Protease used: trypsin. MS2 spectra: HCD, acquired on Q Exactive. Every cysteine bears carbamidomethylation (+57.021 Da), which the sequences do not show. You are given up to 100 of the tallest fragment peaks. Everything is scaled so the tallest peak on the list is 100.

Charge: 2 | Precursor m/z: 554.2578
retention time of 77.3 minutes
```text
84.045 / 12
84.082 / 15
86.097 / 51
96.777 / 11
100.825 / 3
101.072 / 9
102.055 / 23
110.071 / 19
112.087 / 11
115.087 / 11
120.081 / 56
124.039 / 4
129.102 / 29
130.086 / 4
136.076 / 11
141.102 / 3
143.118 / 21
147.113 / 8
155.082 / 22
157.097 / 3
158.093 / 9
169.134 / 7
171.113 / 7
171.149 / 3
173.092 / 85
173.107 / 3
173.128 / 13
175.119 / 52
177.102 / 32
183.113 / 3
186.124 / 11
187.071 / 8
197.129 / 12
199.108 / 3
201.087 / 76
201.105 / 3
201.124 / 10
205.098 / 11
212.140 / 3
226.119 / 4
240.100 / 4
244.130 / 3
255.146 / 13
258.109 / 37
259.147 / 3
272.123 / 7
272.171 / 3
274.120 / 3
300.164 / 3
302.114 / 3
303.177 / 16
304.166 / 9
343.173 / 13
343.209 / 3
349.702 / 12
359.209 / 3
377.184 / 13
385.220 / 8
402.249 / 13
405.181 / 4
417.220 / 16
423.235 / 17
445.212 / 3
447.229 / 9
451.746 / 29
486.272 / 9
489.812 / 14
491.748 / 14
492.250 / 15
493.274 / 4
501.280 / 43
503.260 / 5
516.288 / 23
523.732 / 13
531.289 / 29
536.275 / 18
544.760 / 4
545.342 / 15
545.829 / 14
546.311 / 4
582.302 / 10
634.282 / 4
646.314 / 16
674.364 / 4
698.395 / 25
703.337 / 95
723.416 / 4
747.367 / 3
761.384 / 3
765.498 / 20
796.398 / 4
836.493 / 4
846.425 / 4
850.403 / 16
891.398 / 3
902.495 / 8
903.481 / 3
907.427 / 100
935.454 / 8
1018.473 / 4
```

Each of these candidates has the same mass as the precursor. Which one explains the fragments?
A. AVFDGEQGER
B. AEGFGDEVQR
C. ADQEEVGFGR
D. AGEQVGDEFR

Selected: B, AEGFGDEVQR. In terms of matched b and y ions, the counts are 3 for A, 11 for B, 2 for C and 3 for D.

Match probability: 0.99
Fragment ions: {"84.045": "imm. E-H2O", "101.072": "imm. Q", "102.055": "imm. E", "112.087": "imm. R-NH3", "120.081": "imm. F", "158.093": "y1-NH3", "173.092": "a2", "175.119": "y1", "177.102": "internal GF-CO", "187.071": "internal EG", "201.087": "b2", "205.098": "internal GF", "240.100": "b3-H2O", "258.109": "b3", "303.177": "y2", "377.184": "a4", "385.220": "y3-NH3", "402.249": "y3", "405.181": "b4", "445.212": "y8-H2O++", "531.289": "y4", "646.314": "y5", "703.337": "y6", "850.403": "y7", "907.427": "y8"}